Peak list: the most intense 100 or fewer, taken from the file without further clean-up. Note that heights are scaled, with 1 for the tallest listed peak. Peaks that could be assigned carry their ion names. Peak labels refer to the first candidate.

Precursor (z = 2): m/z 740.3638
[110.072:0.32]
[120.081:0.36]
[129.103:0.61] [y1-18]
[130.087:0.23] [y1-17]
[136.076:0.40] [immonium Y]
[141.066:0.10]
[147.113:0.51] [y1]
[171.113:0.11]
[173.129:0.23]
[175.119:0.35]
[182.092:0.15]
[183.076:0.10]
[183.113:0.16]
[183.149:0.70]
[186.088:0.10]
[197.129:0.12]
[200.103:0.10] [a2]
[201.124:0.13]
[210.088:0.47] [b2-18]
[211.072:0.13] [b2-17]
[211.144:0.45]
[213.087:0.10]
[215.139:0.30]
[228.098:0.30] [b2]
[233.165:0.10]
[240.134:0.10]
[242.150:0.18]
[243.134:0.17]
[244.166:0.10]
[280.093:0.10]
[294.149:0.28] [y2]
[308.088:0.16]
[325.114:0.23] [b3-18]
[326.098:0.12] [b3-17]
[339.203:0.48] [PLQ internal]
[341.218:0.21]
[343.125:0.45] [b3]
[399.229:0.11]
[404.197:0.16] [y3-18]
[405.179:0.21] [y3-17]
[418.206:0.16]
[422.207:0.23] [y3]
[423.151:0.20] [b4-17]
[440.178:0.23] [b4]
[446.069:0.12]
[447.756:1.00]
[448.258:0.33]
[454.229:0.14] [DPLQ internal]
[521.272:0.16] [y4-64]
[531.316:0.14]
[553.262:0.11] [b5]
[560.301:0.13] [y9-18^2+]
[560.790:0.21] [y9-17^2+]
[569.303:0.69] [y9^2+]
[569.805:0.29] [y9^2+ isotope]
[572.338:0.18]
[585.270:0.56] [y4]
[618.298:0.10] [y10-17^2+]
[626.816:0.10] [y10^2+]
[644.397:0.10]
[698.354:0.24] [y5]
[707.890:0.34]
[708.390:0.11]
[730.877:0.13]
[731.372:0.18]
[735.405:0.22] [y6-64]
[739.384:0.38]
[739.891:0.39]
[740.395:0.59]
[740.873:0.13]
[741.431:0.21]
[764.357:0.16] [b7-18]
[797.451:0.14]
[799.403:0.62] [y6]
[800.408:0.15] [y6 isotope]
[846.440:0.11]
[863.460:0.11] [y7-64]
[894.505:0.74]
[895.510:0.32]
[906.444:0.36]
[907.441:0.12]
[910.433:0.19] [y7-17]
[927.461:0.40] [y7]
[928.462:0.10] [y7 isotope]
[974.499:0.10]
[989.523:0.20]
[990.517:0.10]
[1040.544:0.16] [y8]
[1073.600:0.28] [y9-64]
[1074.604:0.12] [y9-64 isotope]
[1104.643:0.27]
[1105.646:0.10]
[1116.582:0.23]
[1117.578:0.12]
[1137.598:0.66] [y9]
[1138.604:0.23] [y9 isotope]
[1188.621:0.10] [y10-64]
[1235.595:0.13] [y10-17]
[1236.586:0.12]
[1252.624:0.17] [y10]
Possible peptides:
1. [Acetyl]-ANDPLQTLYQM[Oxidation]K	0.30
Observed mass: 1478.713 Da

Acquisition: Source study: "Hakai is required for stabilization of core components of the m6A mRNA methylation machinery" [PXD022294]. Material from Drosophila melanogaster was analysed. Sample details: strain: S2R+; material: cells; genotype: control knockdown (lacZ dsRNA). Cleaved with trypsin. Instrument used: Q Exactive Plus. Fragmentation used: HCD.